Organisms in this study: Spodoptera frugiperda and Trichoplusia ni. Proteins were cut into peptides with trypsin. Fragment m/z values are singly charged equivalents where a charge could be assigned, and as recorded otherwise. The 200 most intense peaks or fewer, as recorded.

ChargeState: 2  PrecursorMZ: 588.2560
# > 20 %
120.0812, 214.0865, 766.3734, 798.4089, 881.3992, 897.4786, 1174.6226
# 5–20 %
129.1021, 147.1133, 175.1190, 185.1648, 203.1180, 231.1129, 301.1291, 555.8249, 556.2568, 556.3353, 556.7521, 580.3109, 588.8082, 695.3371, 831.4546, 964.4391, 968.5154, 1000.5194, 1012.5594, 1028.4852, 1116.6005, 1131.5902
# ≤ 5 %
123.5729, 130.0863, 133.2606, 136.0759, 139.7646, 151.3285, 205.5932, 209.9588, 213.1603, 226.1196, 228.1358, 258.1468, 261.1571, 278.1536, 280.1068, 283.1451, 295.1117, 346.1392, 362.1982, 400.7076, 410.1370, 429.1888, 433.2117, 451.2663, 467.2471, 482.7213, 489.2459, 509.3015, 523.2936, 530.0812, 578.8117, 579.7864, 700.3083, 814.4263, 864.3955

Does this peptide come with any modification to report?
Yes, oxidation on M2.

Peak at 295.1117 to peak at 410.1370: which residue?
They sit 115.0253 apart, and that matches aspartate (D) (residue mass 115.0269).

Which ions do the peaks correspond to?
881.3992 -> y7, 120.0812 -> immonium F, 766.3734 -> y6, 580.3109 -> y4, 695.3371 -> y5, 175.1190 -> y1, 964.4391 -> y8-CH4SO, 556.2568 -> p-CH4SO²⁺, 231.1129 -> b2-CH4SO, 410.1370 -> b3, 451.2663 -> y3, 295.1117 -> b2, 136.0759 -> immonium Y, 346.1392 -> b3-CH4SO

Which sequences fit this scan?
1) FM(ox)DADELYR | 0.99

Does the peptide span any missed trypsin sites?
No missed sites.

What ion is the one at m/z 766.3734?
Identity of m/z 766.3734: y6 - the last 6 residues (ADELYR), charge 1+.